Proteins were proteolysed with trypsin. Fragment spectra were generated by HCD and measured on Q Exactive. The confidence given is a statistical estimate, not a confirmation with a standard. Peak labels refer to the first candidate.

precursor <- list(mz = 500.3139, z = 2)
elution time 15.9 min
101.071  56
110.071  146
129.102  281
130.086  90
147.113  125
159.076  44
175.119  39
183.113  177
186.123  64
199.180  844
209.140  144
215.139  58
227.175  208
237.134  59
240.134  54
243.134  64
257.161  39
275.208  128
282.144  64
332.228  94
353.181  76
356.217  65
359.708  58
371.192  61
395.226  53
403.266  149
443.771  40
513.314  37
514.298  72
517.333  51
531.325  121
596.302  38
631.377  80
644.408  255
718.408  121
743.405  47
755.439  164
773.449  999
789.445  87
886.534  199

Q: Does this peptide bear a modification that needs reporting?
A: No modification to report.

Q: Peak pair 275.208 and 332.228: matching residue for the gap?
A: The match is glycine (G): gap 57.020, residue mass 57.021.

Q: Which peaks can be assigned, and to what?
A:
Imm-Q: 101.071
y1-18: 129.102
y1-17: 130.086
y1: 147.113
int. GK: 186.123
a2: 199.180
int. IE-28: 215.139
b2: 227.175
int. IE: 243.134
int. AGK: 257.161
y2: 275.208
y3: 332.228
int. ELQ-18: 353.181
b3: 356.217
int. ELQ: 371.192
y4: 403.266
y8^2+: 443.771
y5-17: 514.298
y5: 531.325
y6: 644.408
y7-18: 755.439
y7: 773.449
y8: 886.534

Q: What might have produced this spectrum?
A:
#1 LIELQAGKK | secure, 99%

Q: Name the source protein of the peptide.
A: Glucosidase 2 subunit beta (PRKCSH, P14314), residues 159 to 167.

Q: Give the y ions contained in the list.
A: y1, y2, y3, y4, y5, y6, y7 and y8.

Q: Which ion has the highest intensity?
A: It is y7 at m/z 773.449: the last 7 residues (ELQAGKK), charge 1+.